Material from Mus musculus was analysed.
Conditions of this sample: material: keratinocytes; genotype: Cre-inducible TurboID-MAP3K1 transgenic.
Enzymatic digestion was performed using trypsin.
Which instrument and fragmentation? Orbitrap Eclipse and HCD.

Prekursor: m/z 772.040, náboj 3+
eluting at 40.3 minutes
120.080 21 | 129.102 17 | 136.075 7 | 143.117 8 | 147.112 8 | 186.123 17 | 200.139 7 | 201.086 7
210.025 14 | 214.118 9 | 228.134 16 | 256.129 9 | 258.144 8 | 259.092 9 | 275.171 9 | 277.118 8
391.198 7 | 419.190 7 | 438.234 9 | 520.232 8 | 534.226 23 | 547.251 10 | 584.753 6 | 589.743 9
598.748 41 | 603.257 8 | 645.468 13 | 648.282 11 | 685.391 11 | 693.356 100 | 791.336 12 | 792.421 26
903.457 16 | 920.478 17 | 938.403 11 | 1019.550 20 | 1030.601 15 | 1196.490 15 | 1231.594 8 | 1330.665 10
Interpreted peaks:
* 147.112 = y(1) +K
* 275.171 = y(2) +Q
* 438.234 = y(3) +Y
* 693.356 = y(6) +PSA
* 792.421 = y(7) +V
* 920.478 = y(8) +Q
* 1019.550 = y(9) +V
* 603.257 = b(5)
* 791.336 = b(7) +ST
* 938.403 = b(8) +F
* 534.226 = b(9)++ +E
* 1196.490 = b(10) +E
* 598.748 = b(10)++
* 648.282 = b(11)++ +V
* 129.102 = y(1)-H2O
* 258.144 = y(2)-NH3
* 903.457 = y(8)-NH3
* 589.743 = b(10)-H2O++
* 200.139 = int VQ-CO
* 228.134 = int VQ
* 256.129 = int PSA
* 259.092 = int EE
* 277.118 = int FE
* 419.190 = int PSAY
* 547.251 = int PSAYQ
* 120.080 = Imm-F
* 136.075 = Imm-Y
Top hit: (carb)-MDKNASTFEEVVQVPSAYQK
Reliability: 75%
Close rivals: anything else, 25%
Neutral mass: 2313.098 Da